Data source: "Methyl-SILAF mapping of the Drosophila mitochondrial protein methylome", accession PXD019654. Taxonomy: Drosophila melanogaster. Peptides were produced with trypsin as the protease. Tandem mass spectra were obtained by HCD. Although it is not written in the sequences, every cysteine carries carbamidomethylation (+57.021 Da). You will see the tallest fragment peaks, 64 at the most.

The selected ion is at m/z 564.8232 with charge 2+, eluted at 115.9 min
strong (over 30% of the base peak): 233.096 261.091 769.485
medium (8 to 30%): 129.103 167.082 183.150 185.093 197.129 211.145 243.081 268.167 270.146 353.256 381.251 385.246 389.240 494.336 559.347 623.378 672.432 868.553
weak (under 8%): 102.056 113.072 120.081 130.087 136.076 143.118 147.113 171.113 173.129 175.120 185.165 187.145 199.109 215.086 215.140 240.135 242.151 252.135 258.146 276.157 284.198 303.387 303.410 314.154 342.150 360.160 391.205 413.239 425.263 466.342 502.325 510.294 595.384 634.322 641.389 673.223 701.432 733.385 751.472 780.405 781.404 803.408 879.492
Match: EMVPLGLIEK
Assignment confidence: 0.99
Molecular formula: C51H89N11O15S; Precursor mass error: +5.1 ppm; Intensity explained: 72%; Cleavages seen: 8 of 9; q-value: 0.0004; Neutral mass: 1127.632 Da
Fragment ions: 102.056 a_1, 129.103 y_1-H2O, 130.087 y_1-NH3, 143.118 internal-LG-CO, 147.113 y_1, 171.113 internal-LG, 183.150 internal-PL-CO, 197.129 internal-VP, 211.145 internal-PL, 233.096 a_2, 243.081 b_2-H2O, 258.146 y_2-H2O, 261.091 b_2, 268.167 internal-PLG, 276.157 y_2, 284.198 internal-LGL, 342.150 b_3-H2O, 360.160 b_3, 381.251 internal-PLGL, 385.246 y_7++, 389.240 y_3, 413.239 internal-GLIE, 494.336 internal-PLGLI, 502.325 y_4, 559.347 y_5, 623.378 internal-PLGLIE, 672.432 y_6, 751.472 y_7-H2O, 769.485 y_7, 868.553 y_8